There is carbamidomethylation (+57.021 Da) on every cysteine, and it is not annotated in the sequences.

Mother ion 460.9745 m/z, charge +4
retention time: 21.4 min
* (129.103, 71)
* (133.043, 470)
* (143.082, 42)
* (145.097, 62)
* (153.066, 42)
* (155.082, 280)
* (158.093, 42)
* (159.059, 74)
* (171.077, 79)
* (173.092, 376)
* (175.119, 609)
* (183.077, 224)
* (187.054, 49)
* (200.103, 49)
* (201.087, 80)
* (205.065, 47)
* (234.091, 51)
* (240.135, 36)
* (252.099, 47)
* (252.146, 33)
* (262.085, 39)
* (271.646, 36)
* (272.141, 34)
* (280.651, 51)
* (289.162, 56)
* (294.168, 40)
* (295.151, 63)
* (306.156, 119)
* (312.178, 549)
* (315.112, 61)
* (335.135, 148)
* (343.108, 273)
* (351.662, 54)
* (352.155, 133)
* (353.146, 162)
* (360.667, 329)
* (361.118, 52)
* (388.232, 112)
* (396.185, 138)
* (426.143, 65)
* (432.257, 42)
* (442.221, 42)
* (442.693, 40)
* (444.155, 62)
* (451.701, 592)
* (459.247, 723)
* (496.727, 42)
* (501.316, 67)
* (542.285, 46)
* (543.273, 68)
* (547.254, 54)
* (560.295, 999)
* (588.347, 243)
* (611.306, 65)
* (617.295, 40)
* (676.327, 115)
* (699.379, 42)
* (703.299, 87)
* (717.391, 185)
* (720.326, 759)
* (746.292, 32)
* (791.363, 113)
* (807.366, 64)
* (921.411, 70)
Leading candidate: EKTEFLTANMDEERK, probability 0.90
PTMs: none
Matched intensity: 5%
Neutral mass: 1839.869 Da
Residues whose order the peaks leave open: E1-L6, D11-E12, E13-K15
Annotation: 432.257 -> y3+ | 676.327 -> y5+ | 807.366 -> y6+ | 921.411 -> y7+ | 496.727 -> y8++ | 547.254 -> y9++ | 129.103 -> y1-H2O+ | 240.135 -> b2-H2O+ | 617.295 -> b5-H2O+

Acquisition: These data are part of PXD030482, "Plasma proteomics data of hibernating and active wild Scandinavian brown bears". Sample: Ursus arctos arctos. EDTA plasma denatured with deoxycholate, reduced, alkylated, 50K MWCO filtration, permeate trypsin digested, StageTip desalted; nanoLC (C18, 60 min gradient) Q Exactive HF, data-dependent top-20 HCD, positive mode. Sample conditions: material: blood plasma (EDTA); extract: 50K MWCO filter permeate. Protein cleavage by trypsin. The spectra come from Q Exactive HF, and fragmentation was by HCD.